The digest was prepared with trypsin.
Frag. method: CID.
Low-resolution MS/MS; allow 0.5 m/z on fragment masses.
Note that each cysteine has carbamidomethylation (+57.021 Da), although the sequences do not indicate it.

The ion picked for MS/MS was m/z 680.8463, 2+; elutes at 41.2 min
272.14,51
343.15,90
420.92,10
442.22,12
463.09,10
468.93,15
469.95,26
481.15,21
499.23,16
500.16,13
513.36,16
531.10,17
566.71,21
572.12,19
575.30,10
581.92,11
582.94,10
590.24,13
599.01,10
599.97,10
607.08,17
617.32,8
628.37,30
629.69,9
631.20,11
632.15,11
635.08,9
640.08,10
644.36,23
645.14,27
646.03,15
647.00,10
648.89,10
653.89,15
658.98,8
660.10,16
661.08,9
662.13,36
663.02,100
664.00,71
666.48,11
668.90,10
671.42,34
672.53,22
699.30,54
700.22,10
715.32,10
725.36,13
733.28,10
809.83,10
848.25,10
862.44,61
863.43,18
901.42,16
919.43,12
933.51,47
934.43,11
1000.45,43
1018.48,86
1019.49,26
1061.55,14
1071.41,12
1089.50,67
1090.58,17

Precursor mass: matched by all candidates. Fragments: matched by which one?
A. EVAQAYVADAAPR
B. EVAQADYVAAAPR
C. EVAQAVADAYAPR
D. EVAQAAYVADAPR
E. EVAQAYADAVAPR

E; EVAQAYADAVAPR. b and y ions that find a matching peak: 13 for A, 10 for B, 11 for C, 12 for D and 18 for E.

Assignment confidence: 99%
Peak annotations:
272.14	y2 or a3
343.15	y3
442.22	y4
481.15	b5-H2O
499.23	b5
513.36	y5
628.37	y6
644.36	b6-H2O
699.30	y7
700.22	y7 isotope
715.32	b7-H2O
733.28	b7
862.44	y8
863.43	y8 isotope
901.42	b9-H2O
919.43	b9
933.51	y9
934.43	y9 isotope
1000.45	b10-H2O
1018.48	b10
1019.49	b10 isotope
1061.55	y10
1071.41	b11-H2O
1089.50	b11
1090.58	b11 isotope